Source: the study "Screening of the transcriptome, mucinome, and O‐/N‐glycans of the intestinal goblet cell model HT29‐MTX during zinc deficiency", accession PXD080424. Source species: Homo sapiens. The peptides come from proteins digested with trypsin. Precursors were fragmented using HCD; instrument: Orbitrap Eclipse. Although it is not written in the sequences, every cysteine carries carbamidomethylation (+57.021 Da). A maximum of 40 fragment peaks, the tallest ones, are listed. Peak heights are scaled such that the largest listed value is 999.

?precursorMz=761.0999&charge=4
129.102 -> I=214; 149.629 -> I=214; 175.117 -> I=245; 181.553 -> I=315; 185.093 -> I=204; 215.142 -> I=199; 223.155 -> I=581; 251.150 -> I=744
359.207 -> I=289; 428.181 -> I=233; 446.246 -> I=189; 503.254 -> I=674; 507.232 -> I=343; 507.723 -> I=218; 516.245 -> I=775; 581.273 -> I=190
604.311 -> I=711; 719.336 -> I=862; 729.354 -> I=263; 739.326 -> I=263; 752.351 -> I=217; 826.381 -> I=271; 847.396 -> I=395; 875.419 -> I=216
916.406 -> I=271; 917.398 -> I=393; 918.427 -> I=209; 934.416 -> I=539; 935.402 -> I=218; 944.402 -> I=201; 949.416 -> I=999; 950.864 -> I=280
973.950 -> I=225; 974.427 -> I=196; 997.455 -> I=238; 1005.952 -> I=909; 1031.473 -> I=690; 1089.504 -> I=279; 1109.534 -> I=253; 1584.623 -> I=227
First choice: HLSQDTGSPSGM(ox)RPWEDLPSQDTGSPSR [very likely]
Mods: oxidation on M12 | Elemental formula: C125H193N39O48S | Backbone bonds with an ion: 14 of 27 | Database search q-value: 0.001 | Protein: Coagulation factor V (F5, P12259) | Position in protein: 893-920 | Observed mass: 3040.370 Da
Explained peaks:
y1 175.117
y3 359.207
y4 446.246
y5 503.254
y6 604.311
y7 719.336
y8 847.396
y9 934.416
y10 1031.473
y10^2+ 516.245
b2 251.150
b5 581.273
b7 739.326
b8 826.381
b17^2+ 949.416
b18^2+ 1005.952
y9-H2O 916.406
y9-NH3 917.398
y10-H2O^2+ 507.232
y10-NH3^2+ 507.723
b18-NH3^2+ 997.455
b20-NH3^2+ 1089.504
a2 223.155
int(SP) 185.093
int(PSQD) 428.181